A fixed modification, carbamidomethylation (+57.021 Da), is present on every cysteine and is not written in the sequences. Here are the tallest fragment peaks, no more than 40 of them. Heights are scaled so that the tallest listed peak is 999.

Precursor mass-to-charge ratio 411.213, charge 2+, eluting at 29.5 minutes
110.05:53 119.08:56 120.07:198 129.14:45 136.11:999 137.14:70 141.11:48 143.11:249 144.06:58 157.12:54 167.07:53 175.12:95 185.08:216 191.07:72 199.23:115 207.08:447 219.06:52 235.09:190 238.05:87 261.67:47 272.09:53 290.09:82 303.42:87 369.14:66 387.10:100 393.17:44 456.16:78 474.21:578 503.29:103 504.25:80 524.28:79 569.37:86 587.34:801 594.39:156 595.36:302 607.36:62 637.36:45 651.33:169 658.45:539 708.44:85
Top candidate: YAISMAR(+10)
Assignment confidence: firm, 99%
Chemical formula: C29[13C]6H58N6[15N]4O10S
Calculated mass: 820.4141 Da
Explained intensity: 48%
Precursor neutral mass: 820.411 Da
Residues the ladder does not order: M5-A6
Matched peaks: 587.34 (y5), 474.21 (y4), 658.45 (y6), 207.08 (a2), 185.08 (y1), 235.09 (b2), 387.10 (y3), 238.05 (y2-H2O or y4++), 569.37 (y5-H2O), 456.16 (y4-H2O), 369.14 (y3-H2O), 167.07 (y1-H2O), 637.36 (b6)

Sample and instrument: Origin (species): Homo sapiens. Experimental condition: strain: HEK293 Flp-In T-REx; material: whole cell lysate; medium: SILAC DMEM high glucose with 10% dialyzed FBS; time: 72 h after siRNA transfection; silac mix: TRABD siRNA versus non-targeting siRNA. Cleavage enzyme: trypsin. The peptide ions were fragmented by HCD; the mass spectrometer was Orbitrap Ascend. Fragment m/z values are accurate only to about 0.5.